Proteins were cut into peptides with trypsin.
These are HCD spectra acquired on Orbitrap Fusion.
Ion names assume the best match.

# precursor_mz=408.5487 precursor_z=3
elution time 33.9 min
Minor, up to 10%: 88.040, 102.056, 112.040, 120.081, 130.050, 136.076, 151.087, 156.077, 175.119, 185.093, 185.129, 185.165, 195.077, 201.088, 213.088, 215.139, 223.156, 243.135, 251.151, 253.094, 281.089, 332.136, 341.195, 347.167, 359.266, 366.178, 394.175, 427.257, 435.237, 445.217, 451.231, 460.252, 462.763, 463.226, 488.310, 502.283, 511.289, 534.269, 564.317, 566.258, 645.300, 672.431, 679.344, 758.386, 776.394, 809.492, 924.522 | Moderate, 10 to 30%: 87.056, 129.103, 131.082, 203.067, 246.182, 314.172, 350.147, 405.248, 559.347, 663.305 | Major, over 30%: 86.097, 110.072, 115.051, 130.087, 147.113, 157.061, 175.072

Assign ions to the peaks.
147.113: y1 +K
246.182: y2 +V
359.266: y3 +L
488.310: y4 +E
559.347: y5 +A
672.431: y6 +L
809.492: y7 +H
405.248: y7++
924.522: y8 +D
462.763: y8++
511.289: y9++ +P
341.195: y9+++
203.067: b2 +SD
129.103: y1-H2O
130.087: y1-NH3
502.283: y9-H2O++
175.072: a2
185.093: internal DP-CO
185.129: internal LA
201.088: internal AE
213.088: internal DP
215.139: internal EL-CO
223.156: internal HL-CO
243.135: internal EL
251.151: internal HL
253.094: internal DH
314.172: internal LAE
350.147: internal PDH
366.178: internal DHL
427.257: internal LAEL
451.231: internal HLAE
534.269: internal PDHLA
86.097: immonium L/I
88.040: immonium D
102.056: immonium E
110.072: immonium H

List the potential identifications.
SDPDHLAELVK - very high